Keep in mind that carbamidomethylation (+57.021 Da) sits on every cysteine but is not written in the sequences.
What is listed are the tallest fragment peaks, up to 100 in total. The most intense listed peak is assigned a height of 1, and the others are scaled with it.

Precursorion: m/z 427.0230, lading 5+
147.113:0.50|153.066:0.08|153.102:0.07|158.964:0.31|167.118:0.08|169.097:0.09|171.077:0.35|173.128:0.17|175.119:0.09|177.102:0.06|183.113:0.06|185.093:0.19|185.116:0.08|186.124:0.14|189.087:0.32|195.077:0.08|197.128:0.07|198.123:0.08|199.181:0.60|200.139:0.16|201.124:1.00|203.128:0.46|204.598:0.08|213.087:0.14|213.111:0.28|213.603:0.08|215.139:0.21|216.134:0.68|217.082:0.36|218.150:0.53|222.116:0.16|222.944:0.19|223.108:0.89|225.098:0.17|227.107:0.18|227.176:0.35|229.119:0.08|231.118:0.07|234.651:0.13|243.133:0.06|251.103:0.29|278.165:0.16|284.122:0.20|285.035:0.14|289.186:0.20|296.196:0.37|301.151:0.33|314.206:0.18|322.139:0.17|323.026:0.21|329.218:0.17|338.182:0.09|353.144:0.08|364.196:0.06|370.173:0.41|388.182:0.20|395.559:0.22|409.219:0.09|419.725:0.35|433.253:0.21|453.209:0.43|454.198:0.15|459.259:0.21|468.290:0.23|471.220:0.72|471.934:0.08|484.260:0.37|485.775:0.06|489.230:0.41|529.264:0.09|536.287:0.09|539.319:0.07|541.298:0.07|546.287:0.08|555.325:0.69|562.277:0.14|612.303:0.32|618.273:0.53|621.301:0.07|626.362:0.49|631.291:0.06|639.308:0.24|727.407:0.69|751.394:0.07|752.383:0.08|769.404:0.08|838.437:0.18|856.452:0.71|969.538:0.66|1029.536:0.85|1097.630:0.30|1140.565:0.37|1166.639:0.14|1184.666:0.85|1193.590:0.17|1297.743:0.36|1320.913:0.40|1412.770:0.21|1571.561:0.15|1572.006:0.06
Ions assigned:
y1 +K 147.11
y2 +A 218.15
y4 +HI 468.29
y4²⁺ 234.65
y5 +S 555.33
y5²⁺ 278.17
y6 +A 626.36
y7 +T 727.41
y8 +E 856.45
y9 +I 969.54
y10 +K 1097.63
y11 +S 1184.67
y11³⁺ 395.56
y12 +L 1297.74
y12³⁺ 433.25
y13 +D 1412.77
b2 +KG 186.12
b3 +D 301.15
b4 +S 388.18
b5 +T 489.23
b6 +E 618.27
y2-H2O 200.14
y2-NH3 201.12
y3-NH3 314.21
y8-H2O 838.44
y8-H2O²⁺ 419.73
b2-NH3 169.10
b3-NH3 284.12
b4-H2O 370.17
b5-H2O 471.22
ST-H2O internal 171.08
ST internal 189.09
SK-H2O internal 198.12
IE-CO internal 215.14
SK internal 216.13
TD internal 217.08
SH internal 225.10
DL internal 229.12
IE internal 243.13
LSK internal 329.22
SHI internal 338.18
ASHI internal 409.22
Best candidate: KGDSTETDLSKIETASHIAK, very high, 99%
PTMs: none
Theoretical neutral mass: 2130.0804 Da
Error: -0.9 ppm
Explained intensity: 56%
Bond coverage: 17 of 19
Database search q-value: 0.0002
Measured neutral mass: 2130.079 Da

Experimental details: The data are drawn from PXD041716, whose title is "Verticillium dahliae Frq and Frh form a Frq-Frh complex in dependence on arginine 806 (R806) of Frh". The sample was prepared from Verticillium dahliae JR2. The proteins had been digested by trypsin. What were the spectra measured on? Q Exactive HF. Note that fragments of known charge are reported as if singly charged.